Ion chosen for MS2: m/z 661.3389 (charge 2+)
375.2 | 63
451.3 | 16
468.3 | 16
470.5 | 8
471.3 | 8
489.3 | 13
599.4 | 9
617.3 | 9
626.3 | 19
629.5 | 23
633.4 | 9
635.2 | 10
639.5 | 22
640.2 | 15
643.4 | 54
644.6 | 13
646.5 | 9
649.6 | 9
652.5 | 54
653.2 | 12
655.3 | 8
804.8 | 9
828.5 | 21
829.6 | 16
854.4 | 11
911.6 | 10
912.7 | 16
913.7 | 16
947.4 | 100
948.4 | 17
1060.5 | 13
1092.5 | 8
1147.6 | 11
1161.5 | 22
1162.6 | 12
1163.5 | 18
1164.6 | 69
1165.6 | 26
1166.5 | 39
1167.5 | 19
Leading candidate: [TMTpro]-YNSYDISR [near certain, 98%]
Mods: a TMTpro tag on the N-terminus
Calculated monoisotopic mass: 1320.6635 Da
Matched intensity: 35%
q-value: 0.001
From protein: DENN domain-containing protein 5B (DENND5B, Q6ZUT9)
Position in protein: 176-183
Protein's organism: Homo sapiens
Residues whose order the peaks leave open: N2-S3, Y4-D5
Assigned peaks:
m/z 375.2: y3
m/z 468.3: b1
m/z 652.5: parent-H2O²⁺
m/z 653.2: y5
m/z 854.4: y7
m/z 947.4: b5
m/z 948.4: b5 13C
m/z 1060.5: b6
m/z 1147.6: b7

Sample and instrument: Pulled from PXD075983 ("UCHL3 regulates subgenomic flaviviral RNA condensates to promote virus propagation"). In terms of species, the sample is from Homo sapiens. The sample: strain: HEK293; material: streptavidin pulldown of cell lysate; extract: biotinylated proteins (BASU proximity labelling, streptavidin enrichment); mixed conditions: ZIKV sfRNA-BoxB or control RNA motif, Zika virus or mock infection. The digesting enzyme was trypsin. Mass spectrometer Q Exactive HF, fragmentation CID. Fragment tolerance: 0.5 m/z.